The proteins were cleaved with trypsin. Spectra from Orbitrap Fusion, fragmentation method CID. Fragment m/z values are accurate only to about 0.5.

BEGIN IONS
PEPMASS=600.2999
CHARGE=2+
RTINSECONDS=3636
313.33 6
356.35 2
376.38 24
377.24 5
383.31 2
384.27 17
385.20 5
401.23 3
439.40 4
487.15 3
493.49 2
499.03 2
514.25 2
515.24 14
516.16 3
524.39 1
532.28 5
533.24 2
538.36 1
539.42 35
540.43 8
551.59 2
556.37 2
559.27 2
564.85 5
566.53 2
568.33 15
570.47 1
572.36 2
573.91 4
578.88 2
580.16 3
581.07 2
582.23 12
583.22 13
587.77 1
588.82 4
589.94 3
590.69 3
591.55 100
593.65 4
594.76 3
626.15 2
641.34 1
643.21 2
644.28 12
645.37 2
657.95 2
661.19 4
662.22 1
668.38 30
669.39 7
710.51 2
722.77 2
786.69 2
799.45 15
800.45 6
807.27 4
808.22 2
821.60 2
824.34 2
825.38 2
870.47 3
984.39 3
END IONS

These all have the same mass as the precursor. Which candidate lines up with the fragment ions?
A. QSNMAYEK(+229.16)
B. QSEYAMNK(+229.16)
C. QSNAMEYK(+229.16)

C = QSNAMEYK(+229.16). Matched b and y ions: 6 for A, 5 for B and 10 for C.

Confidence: 99%
Peak annotations:
376.38  y1
539.42  y2
668.38  y3
799.45  y4
870.47  y5
401.23  b4
532.28  b5
661.19  b6
824.34  b7
384.27  b4-NH3
515.24  b5-NH3
644.28  b6-NH3
807.27  b7-NH3
591.55  precursor-H2O++
377.24  y1 isotope
385.20  b4-NH3 isotope
516.16  b5-NH3 isotope
533.24  b5 isotope
540.43  y2 isotope
645.37  b6-NH3 isotope
662.22  b6 isotope
669.39  y3 isotope
800.45  y4 isotope
808.22  b7-NH3 isotope
825.38  b7 isotope